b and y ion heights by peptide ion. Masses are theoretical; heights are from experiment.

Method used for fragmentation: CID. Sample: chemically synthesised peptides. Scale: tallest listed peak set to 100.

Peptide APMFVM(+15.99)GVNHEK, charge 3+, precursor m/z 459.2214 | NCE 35
147.113	5	y1
169.097	8	b2
207.111	1	y3²⁺
264.132	1	y4²⁺
276.155	4	y2
300.138	8	b3
342.177	2	y6²⁺
413.214	2	y3
415.695	12	y7²⁺
447.206	21	b4
465.229	8	y8²⁺
527.257	13	y4
538.763	29	y9²⁺
546.274	10	b5
550.754	7	b10²⁺
604.284	100	y10²⁺
615.276	9	b11²⁺
626.326	2	y5
652.810	53	y11²⁺
683.347	9	y6
693.310	2	b6
750.331	3	b7
830.383	2	y7
849.400	1	b8
929.451	1	y8
963.443	1	b9
1076.519	1	y9
1100.502	1	b10

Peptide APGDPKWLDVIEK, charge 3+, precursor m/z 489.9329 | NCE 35
147.113	1	y1
169.097	1	b2
195.123	1	y3²⁺
226.119	2	b3
244.658	1	y4²⁺
276.155	1	y2
283.650	1	b6²⁺
302.171	1	y5²⁺
341.146	25	b4
358.713	1	y6²⁺
376.690	1	b7²⁺
389.239	1	y3
433.232	1	b8²⁺
438.198	1	b5
451.753	1	y7²⁺
490.745	1	b9²⁺
515.800	1	y8²⁺
540.280	1	b10²⁺
564.327	100	y9²⁺
566.293	2	b6
596.822	1	b11²⁺
603.335	2	y5
621.840	1	y10²⁺
650.351	8	y11²⁺
661.343	1	b12²⁺
698.877	4	y12²⁺
716.419	1	y6
752.373	1	b7
865.457	1	b8
902.498	3	y7
980.484	1	b9
1030.593	1	y8
1079.552	1	b10
1127.646	1	y9
1192.636	1	b11

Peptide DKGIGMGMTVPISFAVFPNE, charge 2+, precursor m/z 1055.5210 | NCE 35
301.151	1	b3
359.156	28	y3
414.235	2	b4
471.256	2	b5
506.225	30	y4
544.267	1	b11²⁺
602.297	3	b6
605.293	4	y5
644.325	1	b13²⁺
659.318	1	b7
676.330	4	y6
753.378	3	b15²⁺
790.359	6	b8
823.398	4	y7
876.447	3	b17²⁺
891.406	8	b9
910.430	8	y8
924.973	8	b18²⁺
981.994	18	b19²⁺
990.475	100	b10
998.008	8	y19²⁺
1087.527	1	b11
1120.567	82	y10
1200.612	12	b12
1219.636	6	y11
1287.644	4	b13
1320.683	3	y12
1434.712	11	b14
1451.724	2	y13
1505.749	12	b15
1508.745	4	y14
1604.818	42	b16
1639.786	1	y15
1696.807	5	y16
1751.886	63	b17
1809.891	1	y17
1866.913	1	y18
1962.982	1	b19

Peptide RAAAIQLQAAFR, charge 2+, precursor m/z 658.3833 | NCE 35
228.146	4	b2
299.183	10	b3
306.185	7	b6²⁺
322.187	10	y2
353.206	14	y6²⁺
362.727	14	b7²⁺
370.220	21	b4
393.224	11	y3
417.235	7	y7²⁺
426.756	14	b8²⁺
462.275	52	b9²⁺
464.262	22	y4
473.777	4	y8²⁺
483.304	37	b5
497.793	15	b10²⁺
509.296	5	y9²⁺
571.327	10	b11²⁺
580.333	7	y11²⁺
592.320	30	y5
611.362	45	b6
705.404	22	y6
724.446	34	b7
833.463	40	y7
852.505	51	b8
923.542	41	b9
946.547	25	y8
994.579	85	b10
1017.584	19	y9
1088.621	57	y10
1141.648	99	b11
1159.658	100	y11

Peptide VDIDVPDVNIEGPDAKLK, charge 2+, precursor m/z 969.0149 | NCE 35
328.187	1	b3
388.292	1	y3
443.214	12	b4
459.329	6	y4
485.782	1	y9²⁺
542.282	9	b5
574.356	1	y5
592.338	2	y11²⁺
639.335	1	b6
649.851	1	y12²⁺
671.409	3	y6
698.378	28	y13²⁺
728.430	16	y7
747.912	19	y14²⁺
754.362	2	b7
805.425	4	y15²⁺
839.420	3	b16²⁺
853.430	3	b8
857.473	9	y8
861.967	32	y16²⁺
895.962	1	b17²⁺
919.481	2	y17²⁺
970.557	1	y9
1080.557	3	b10
1084.600	14	y10
1183.668	12	y11
1209.600	4	b11
1266.621	1	b12
1298.695	3	y12
1363.674	1	b13
1395.748	100	y13
1478.701	4	b14
1494.816	2	y14
1549.738	1	b15
1609.843	2	y15
1677.833	1	b16
1722.927	1	y16
1790.917	1	b17

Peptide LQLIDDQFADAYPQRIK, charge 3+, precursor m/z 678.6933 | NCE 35
242.150	8	b2
260.197	1	y2
272.682	1	y4²⁺
321.208	1	y5²⁺
355.234	5	b3
402.740	1	y6²⁺
416.298	1	y3
438.259	1	y7²⁺
468.318	2	b4
495.772	1	y8²⁺
544.357	1	y4
583.345	1	b5
604.825	1	y10²⁺
641.409	3	y5
668.854	1	y11²⁺
698.372	1	b6
783.881	17	y13²⁺
804.473	1	y6
826.430	1	b7
840.423	29	y14²⁺
875.510	1	y7
887.942	1	b15²⁺
896.965	100	y15²⁺
944.484	1	b16²⁺
960.994	1	y16²⁺
973.499	1	b8
990.537	1	y8
1044.536	1	b9
1159.563	1	b10
1208.642	1	y10
1230.600	1	b11
1336.701	1	y11
1393.663	1	b12

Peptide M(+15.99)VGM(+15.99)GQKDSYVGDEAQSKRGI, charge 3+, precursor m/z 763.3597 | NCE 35
247.111	4	b2
280.679	1	y5²⁺
304.133	4	b3
345.224	14	y3
380.227	11	y7²⁺
382.675	1	b7²⁺
440.189	1	b8²⁺
444.749	47	y8²⁺
451.168	4	b4
473.319	13	y4
483.705	2	b9²⁺
502.262	6	y9²⁺
508.189	3	b5
530.773	24	y10²⁺
560.352	35	y5
565.236	6	b10²⁺
580.307	17	y11²⁺
614.770	7	b11²⁺
636.248	6	b6
643.281	4	b12²⁺
661.839	7	y12²⁺
688.410	35	y6
700.795	26	b13²⁺
705.355	74	y13²⁺
759.447	1	y7
765.316	1	b14²⁺
800.835	7	b15²⁺
826.916	23	y15²⁺
864.864	4	b16²⁺
879.370	14	b8
888.490	21	y8
890.945	7	y16²⁺
908.380	4	b17²⁺
919.456	51	y17²⁺
966.402	7	b9
972.427	6	b18²⁺
992.973	18	y18²⁺
1003.517	17	y9
1021.484	100	y19²⁺
1050.478	1	b19²⁺
1060.538	61	y10
1071.018	9	y20²⁺
1078.989	1	b20²⁺
1129.465	11	b10
1159.607	10	y11
1228.534	5	b11
1285.555	1	b12
1322.670	1	y12
1400.582	13	b13
1409.702	4	y13
1524.729	1	y14
1529.625	4	b14
1600.662	1	b15
1728.720	1	b16

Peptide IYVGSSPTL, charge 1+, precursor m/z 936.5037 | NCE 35
277.155	1	b2
330.202	26	y3
376.223	2	b3
417.234	16	y4
433.245	6	b4
504.266	4	y5
520.277	3	b5
561.288	28	y6
607.309	40	b6
660.356	100	y7
704.361	2	b7
805.409	15	b8
823.420	4	y8

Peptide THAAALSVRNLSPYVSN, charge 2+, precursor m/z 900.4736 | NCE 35
310.151	3	b3
319.161	2	y3
376.208	1	b8²⁺
381.188	4	b4
452.225	4	b5
454.259	1	b9²⁺
482.225	1	y4
511.281	4	b10²⁺
525.272	4	y9²⁺
565.309	10	b6
567.823	2	b11²⁺
579.277	42	y5
611.339	7	b12²⁺
618.323	1	y11²⁺
652.341	4	b7
659.865	5	b13²⁺
666.309	21	y6
710.383	4	y13²⁺
741.397	30	b14²⁺
751.410	8	b8
779.393	3	y7
781.420	4	y15²⁺
790.931	58	b15²⁺
834.447	34	b16²⁺
893.436	1	y8
907.511	4	b9
1021.554	4	b10
1049.537	10	y9
1134.638	46	b11
1148.606	5	y10
1221.670	100	b12
1235.638	12	y11
1318.723	1	b13
1348.722	4	y12
1419.759	3	y13
1481.786	3	b14
1490.796	2	y14
1561.833	4	y15
1580.854	1	b15

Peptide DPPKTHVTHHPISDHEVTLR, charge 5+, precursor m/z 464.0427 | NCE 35
175.119	11	y1
195.129	3	y3²⁺
213.087	9	b2
226.119	4	b6³⁺
244.663	1	y4²⁺
259.141	1	b7³⁺
288.203	6	y2
309.184	3	y5²⁺
310.140	2	b3
319.498	1	y8³⁺
338.510	5	b9³⁺
338.674	5	b6²⁺
357.193	3	y9³⁺
377.714	13	y6²⁺
388.208	8	b7²⁺
389.251	100	y3
389.544	100	y10³⁺
435.227	38	y7²⁺
435.230	38	y11³⁺
438.732	18	b8²⁺
478.743	20	y8²⁺
480.916	9	y12³⁺
483.253	16	b13³⁺
488.319	26	y4
507.262	7	b9²⁺
514.599	34	y13³⁺
535.285	14	y9²⁺
547.622	26	y14³⁺
567.281	21	b15³⁺
575.791	30	b10²⁺
583.812	52	y10²⁺
593.308	5	y15³⁺
610.296	8	b16³⁺
617.362	15	y5
624.318	1	b11²⁺
643.318	3	b17³⁺
652.341	6	y11²⁺
669.689	2	y17³⁺
676.341	7	b6
677.001	1	b18³⁺
714.696	1	b19³⁺
720.871	1	y12²⁺
724.376	6	b13²⁺
734.391	1	y19³⁺
754.421	4	y6
771.395	1	y13²⁺
781.889	2	b14²⁺
869.448	1	y7
956.480	1	y8
1013.516	1	b9
1069.564	1	y9

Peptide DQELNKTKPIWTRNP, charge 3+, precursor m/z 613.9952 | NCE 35
230.114	3	y2
244.093	22	b2
244.135	22	y4²⁺
337.174	2	y5²⁺
373.135	18	b3
386.215	5	y3
393.716	4	y6²⁺
415.206	2	b7²⁺
442.243	73	y7²⁺
479.254	4	b8²⁺
486.219	9	b4
487.262	27	y4
506.290	12	y8²⁺
527.780	8	b9²⁺
556.814	13	y9²⁺
584.322	6	b10²⁺
600.262	4	b5
620.862	5	y10²⁺
673.342	100	y5
677.362	5	b11²⁺
677.883	29	y11²⁺
728.357	6	b6
734.425	60	y12²⁺
786.426	20	y6
798.946	97	y13²⁺
805.936	9	b13²⁺
829.405	27	b7
862.958	23	b14²⁺
862.976	23	y14²⁺
883.478	92	y7
957.500	38	b8
1011.573	3	y8
1054.553	1	b9
1112.621	4	y9
1167.637	1	b10
1240.716	1	y10
1353.716	1	b11
1354.759	1	y11

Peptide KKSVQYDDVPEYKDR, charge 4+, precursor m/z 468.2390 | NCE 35
140.085	1	y3³⁺
148.437	1	b4³⁺
172.618	1	b3²⁺
175.119	11	y1
191.124	1	b5³⁺
194.440	1	y4³⁺
222.152	2	b4²⁺
237.454	1	y5³⁺
245.478	1	b6³⁺
257.197	2	b2
269.805	1	y6³⁺
283.820	1	b7³⁺
286.182	5	b5²⁺
290.146	14	y2
291.156	3	y4²⁺
344.229	2	b3
355.185	1	b9³⁺
355.677	2	y5²⁺
379.512	3	y9³⁺
387.536	1	b10³⁺
418.241	15	y3
425.227	8	b7²⁺
430.551	2	b11³⁺
433.867	22	y10³⁺
443.298	6	b4
476.553	3	y11³⁺
482.740	1	b8²⁺
484.905	1	b12³⁺
509.576	6	y12³⁺
532.275	13	b9²⁺
538.586	3	y13³⁺
565.946	12	b14³⁺
568.765	80	y9²⁺
571.356	9	b5
581.285	63	y14³⁺
581.304	63	y4
645.322	31	b11²⁺
650.296	100	y10²⁺
710.347	8	y5
714.326	3	y11²⁺
726.854	2	b12²⁺
734.420	2	b6
763.860	1	y12²⁺
807.376	44	y13²⁺
807.400	44	y6
848.415	1	b14²⁺
849.446	1	b7
871.423	1	y14²⁺
906.468	1	y7
964.473	1	b8
1021.495	1	y8
1063.542	2	b9
1136.522	1	y9

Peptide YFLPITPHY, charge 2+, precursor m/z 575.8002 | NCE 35
182.081	16	y1
259.124	1	y4²⁺
311.139	58	b2
319.140	2	y2
364.192	7	y6²⁺
416.193	5	y3
420.734	24	y7²⁺
424.223	50	b3
494.269	11	y8²⁺
517.241	9	y4
521.276	3	b4
630.325	3	y5
634.360	5	b5
727.377	100	y6
735.408	3	b6
832.460	3	b7
840.461	29	y7
969.519	14	b8
987.530	1	y8